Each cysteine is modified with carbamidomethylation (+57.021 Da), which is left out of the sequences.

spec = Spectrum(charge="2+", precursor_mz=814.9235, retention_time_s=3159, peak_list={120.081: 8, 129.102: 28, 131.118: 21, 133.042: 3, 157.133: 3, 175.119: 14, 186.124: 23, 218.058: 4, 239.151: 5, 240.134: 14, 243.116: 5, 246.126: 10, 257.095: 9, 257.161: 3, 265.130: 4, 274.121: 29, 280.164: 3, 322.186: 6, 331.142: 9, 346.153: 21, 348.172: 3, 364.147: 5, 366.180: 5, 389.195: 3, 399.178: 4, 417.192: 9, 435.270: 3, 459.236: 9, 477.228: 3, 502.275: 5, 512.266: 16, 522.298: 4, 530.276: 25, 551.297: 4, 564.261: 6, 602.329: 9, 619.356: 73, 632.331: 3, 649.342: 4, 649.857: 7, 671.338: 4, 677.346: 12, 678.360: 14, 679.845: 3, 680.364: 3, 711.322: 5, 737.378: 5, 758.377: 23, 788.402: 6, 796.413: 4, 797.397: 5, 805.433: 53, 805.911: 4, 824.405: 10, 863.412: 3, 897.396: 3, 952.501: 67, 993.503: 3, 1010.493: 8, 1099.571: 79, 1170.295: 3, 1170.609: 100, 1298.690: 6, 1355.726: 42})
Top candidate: LCGKAFFWPSLFR 0.99
Mods: only the fixed ones
Calculated monoisotopic mass: 1627.8333 Da
Precursor error: -0.5 ppm
Explained intensity: 82%
Order not shown by the fragments: none
Peaks accounted for:
y1	175.12
y2	322.19
y3	435.27
y4	522.30
y5	619.36
y6	805.43
y7	952.50
y8	1099.57
y9	1170.61
y10	1298.69
y10^2+	649.86
y11	1355.73
y11^2+	678.36
y12^2+	758.38
b2	274.12
b3	331.14
b4	459.24
b5	530.28
b6	677.35
b7	824.41
b8	1010.49
y5-17	602.33
y6-17	788.40
b5-18	512.27
a2	246.13
a5	502.28
a7	796.41
parent-18^2+	805.91
internal GK	186.12
internal CG	218.06
internal GKA	257.16
internal CGK	346.15
internal AFF	366.18
internal CGKA	417.19
immonium F	120.08
immonium C(cam)	133.04

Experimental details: Experimental condition: run type: standard. For these spectra the fragmentation method was HCD. No biological sample was used; the peptides were synthesised.